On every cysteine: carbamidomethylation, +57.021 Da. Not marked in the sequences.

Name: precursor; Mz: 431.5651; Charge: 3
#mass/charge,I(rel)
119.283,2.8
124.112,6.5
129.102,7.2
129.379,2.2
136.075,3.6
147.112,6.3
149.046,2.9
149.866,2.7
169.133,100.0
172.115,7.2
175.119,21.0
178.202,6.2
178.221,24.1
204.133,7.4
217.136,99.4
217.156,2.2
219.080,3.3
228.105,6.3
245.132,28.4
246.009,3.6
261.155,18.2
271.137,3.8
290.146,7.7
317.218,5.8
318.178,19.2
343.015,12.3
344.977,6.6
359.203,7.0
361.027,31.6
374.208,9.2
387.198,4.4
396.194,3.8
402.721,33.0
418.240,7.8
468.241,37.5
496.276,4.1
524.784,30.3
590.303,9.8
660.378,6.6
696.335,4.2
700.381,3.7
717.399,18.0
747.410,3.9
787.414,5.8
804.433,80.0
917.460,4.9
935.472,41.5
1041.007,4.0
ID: LMLMSGK(+114.04)KDR
Chance of being right: 95%
Mods: a diglycine remnant of ubiquitin on K7; Formula: C53H97N17O16S2; Error: -0.5 ppm; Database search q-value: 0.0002; Order not fixed by the main ion series: none
Identified fragments: a2 (217.14); y6 (804.43); y7 (935.47); y7^2 (468.24); y6^2 (402.72); y8^2 (524.78); b2 (245.13); y1 (175.12); y5 (717.40); y9^2 (590.30); y3 (418.24); y2 (290.15); y5^2 (359.20); y4 (660.38); y6-NH3 (787.41); y7-H2O (917.46); internal-SGK(+114.04) (387.20); y5-NH3 (700.38); internal-MS (219.08)

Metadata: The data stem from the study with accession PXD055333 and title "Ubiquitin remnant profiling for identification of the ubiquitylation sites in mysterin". Material from Homo sapiens was analysed. Experimental condition: strain: HEK293T; material: cells; genotype: mysterin ATPase mutant (K2426A/K2775A) overexpression; extract: K-ε-GG ubiquitin remnant peptide enrichment. enzyme=trypsin. Spectra were recorded on Orbitrap Fusion Lumos using HCD fragmentation.